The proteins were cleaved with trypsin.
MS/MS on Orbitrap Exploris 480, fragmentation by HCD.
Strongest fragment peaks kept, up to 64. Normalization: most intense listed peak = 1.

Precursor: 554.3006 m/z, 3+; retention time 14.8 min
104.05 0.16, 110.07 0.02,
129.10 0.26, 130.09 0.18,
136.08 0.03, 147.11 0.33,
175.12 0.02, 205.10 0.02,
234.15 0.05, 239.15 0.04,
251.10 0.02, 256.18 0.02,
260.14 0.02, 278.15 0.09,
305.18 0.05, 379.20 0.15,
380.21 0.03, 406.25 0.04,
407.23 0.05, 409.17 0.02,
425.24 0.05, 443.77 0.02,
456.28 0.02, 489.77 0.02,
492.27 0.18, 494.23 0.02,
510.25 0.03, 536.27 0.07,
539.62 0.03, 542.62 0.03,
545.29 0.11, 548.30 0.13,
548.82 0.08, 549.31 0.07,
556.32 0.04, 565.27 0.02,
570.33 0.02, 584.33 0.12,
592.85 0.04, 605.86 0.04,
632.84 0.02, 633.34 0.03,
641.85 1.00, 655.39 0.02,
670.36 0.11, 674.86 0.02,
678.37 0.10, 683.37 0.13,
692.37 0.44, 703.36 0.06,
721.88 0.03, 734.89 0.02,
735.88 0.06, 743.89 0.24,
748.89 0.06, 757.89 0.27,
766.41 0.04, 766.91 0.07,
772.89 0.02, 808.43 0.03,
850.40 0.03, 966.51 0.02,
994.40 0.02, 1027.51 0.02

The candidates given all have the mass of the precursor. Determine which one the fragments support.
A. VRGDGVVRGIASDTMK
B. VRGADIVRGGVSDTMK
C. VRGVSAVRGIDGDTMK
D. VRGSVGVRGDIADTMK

Answer: D

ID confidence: confident, 99%
What each peak is: 104.05 -> immonium M; 129.10 -> y1-H2O+; 130.09 -> y1-NH3+; 147.11 -> y1+; 239.15 -> b2-NH3+; 256.18 -> b2+; 260.14 -> y2-H2O+; 278.15 -> y2+; 379.20 -> y3+; 406.25 -> b8++; 492.27 -> b10++; 494.23 -> y4+; 548.30 -> prec-H2O+++; 548.82 -> b11++; 556.32 -> b6+; 565.27 -> y5+; 584.33 -> b12++; 632.84 -> b13-H2O++; 633.34 -> b13-NH3++; 641.85 -> b13++; 655.39 -> b7+; 674.86 -> y13++; 683.37 -> b14-H2O++; 692.37 -> b14++; 703.36 -> y14++; 748.89 -> b15-H2O++; 757.89 -> b15++; 772.89 -> y15-NH3++; 850.40 -> y8+; 966.51 -> b10-NH3+